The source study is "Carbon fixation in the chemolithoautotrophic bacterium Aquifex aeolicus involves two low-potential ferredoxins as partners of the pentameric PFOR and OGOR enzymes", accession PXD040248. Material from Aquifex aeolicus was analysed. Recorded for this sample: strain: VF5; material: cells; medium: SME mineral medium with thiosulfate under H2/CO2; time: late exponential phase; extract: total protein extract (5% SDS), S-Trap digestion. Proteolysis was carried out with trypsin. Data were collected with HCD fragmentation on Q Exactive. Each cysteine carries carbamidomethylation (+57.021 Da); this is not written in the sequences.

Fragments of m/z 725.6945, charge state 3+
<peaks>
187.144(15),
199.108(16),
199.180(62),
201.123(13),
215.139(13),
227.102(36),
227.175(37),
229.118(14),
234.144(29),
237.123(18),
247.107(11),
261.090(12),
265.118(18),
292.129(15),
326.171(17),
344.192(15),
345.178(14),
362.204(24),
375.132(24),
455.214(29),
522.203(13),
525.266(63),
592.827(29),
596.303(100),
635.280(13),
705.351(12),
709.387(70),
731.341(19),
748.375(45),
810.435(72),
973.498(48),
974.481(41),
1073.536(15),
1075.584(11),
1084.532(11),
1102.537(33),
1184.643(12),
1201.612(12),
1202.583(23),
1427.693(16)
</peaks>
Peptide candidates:
* LIMENFPEVEYTLAYQSK (99%)
Modifications: none
Formula: C100H151N21O31S
Mass error: +0.5 ppm
Explained intensity: 90%
Protein match: Ferrochelatase (hemH, O67083)
Protein's organism: Aquifex aeolicus
Precursor neutral mass: 2174.062 Da
Order not fixed by the main ion series: M3-F6, P7-E8, S17-K18
Peak annotations: 596.303 (y5), 810.435 (y7), 709.387 (y6), 525.266 (y4), 199.180 (a2), 973.498 (y8), 748.375 (b6), 227.175 (b2), 227.102 (int(PE)), 1102.537 (y9), 234.144 (y2), 455.214 (int(PEVE)), 375.132 (int(MEN)), 362.204 (y3), 1202.583 (b10), 731.341 (b6-NH3), 265.118 (int(YT)), 237.123 (int(YT-CO)), 326.171 (int(PEV)), 199.108 (int(PE-CO)), 1427.693 (y12), 292.129 (int(YQ)), 187.144 (int(TL-CO)), 1073.536 (b9), 344.192 (y3-H2O), 229.118 (int(EV)), 345.178 (y3-NH3), 201.123 (int(EV-CO)), 215.139 (int(TL)), 522.203 (int(MENF)), 1201.612 (y10), 261.090 (int(ME)), 705.351 (y12-H2O++), 247.107 (int(YT-H2O)), 1084.532 (y9-H2O)